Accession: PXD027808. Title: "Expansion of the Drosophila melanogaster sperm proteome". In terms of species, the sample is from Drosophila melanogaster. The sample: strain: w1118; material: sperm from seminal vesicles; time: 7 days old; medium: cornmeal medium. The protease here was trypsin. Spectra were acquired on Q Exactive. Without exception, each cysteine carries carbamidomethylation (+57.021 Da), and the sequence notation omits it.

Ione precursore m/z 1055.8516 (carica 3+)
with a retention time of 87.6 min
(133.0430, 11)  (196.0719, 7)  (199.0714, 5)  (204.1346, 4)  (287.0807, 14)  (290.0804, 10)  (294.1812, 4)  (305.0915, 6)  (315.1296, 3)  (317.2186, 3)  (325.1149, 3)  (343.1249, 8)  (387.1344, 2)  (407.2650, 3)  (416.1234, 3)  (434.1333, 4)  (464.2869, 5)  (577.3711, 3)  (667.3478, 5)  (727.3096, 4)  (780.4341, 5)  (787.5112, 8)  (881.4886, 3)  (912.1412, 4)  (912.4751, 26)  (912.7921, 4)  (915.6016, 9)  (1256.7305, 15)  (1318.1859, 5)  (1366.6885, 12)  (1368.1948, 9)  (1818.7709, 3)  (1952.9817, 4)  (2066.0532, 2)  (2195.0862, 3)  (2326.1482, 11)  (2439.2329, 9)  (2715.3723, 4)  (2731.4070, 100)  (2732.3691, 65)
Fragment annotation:
204.1346	y(2)
317.2186	y(3)
464.2869	y(4)
577.3711	y(5)
787.5112	y(7)
915.6016	y(8)
1256.7305	y(11)
1952.9817	y(17)
2066.0532	y(18)
2195.0862	y(19)
2326.1482	y(20)
2439.2329	y(21)
1318.1859	y(23)(2+)
305.0915	b(3)
434.1333	b(4)
727.3096	b(7)
2715.3723	y(24)-17
287.0807	b(3)-18
416.1234	b(4)-18
290.0804	internal CE
294.1812	internal PPV
387.1344	internal CEP
407.2650	internal PPVL
667.3478	internal PPVLME
133.0430	immonium C(cam)
Call: GSCEPPVLMEITYCGTNPEDKPILFLGK (secure, 99%)
Modifications: only the fixed ones; Calculated mass: 3164.5232 Da; Share of listed intensity explained: 37%; Bonds covered: 15 of 27; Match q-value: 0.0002; From protein: Cytosol aminopeptidase (S-Lap4, Q95R35); Location: 255-282; Species: Drosophila melanogaster; Order not fixed by the main ion series: G1-C3, P6-V7, T12-N17, P18-D20, P22-I23, G27-K28